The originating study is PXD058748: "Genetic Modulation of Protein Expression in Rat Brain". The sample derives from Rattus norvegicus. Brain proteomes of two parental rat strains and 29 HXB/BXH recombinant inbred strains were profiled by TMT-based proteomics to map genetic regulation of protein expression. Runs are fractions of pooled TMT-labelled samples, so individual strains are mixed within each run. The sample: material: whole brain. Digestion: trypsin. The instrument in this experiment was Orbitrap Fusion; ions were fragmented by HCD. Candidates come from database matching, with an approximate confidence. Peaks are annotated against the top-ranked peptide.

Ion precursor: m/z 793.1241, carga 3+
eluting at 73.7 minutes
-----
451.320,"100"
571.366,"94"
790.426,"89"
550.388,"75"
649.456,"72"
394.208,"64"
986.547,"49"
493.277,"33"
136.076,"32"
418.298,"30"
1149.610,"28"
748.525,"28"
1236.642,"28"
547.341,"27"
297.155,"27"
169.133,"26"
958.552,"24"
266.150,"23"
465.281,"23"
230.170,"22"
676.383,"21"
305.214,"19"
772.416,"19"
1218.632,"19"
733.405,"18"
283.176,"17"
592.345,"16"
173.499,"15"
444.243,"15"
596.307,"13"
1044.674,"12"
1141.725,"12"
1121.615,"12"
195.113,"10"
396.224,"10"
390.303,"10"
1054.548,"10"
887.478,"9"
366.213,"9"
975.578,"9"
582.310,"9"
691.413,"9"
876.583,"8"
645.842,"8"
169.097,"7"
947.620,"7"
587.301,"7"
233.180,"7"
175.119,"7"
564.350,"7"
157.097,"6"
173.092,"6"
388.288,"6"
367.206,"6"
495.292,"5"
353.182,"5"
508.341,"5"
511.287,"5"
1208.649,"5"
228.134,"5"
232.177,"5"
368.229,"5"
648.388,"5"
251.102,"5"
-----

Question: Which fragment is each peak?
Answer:
y1	451.320
y8++	571.366
b5	790.426
y2	550.388
y3	649.456
PPAQ internal	394.208
b7	986.547
PPAQV internal	493.277
imm. Y	136.076
b1	418.298
b8	1149.610
y4	748.525
b9	1236.642
b2	547.341
PAQ internal	297.155
a7	958.552
PPA internal	266.150
b3	676.383
intact tag	305.214
b5-H2O	772.416
b9-H2O	1218.632
b4	733.405
PPAQVV internal	592.345
y7	1044.674
y8	1141.725
a8	1121.615
PP internal	195.113
PAQV internal	396.224
a1	390.303
b6	887.478
y5	876.583
PA internal	169.097
y6	947.620
PAQVV internal	495.292
SPPA internal	353.182
a9	1208.649
QV internal	228.134
a3	648.388
YS internal	251.102

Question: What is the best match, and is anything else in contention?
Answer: {"[+304.2071]-LEEGGPVYSPPAQVVVK[+304.2071]": "99%"}

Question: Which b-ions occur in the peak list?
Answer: b1, b2, b3, b4, b5, b6, b7, b8 and b9.

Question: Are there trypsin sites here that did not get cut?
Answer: Count: 0.

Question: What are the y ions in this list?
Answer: y1, y2, y3, y4, y5, y6, y7 and y8.

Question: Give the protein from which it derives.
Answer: Mitochondrial proton/calcium exchanger protein (Letm1, Q5XIN6), residues 133 to 149.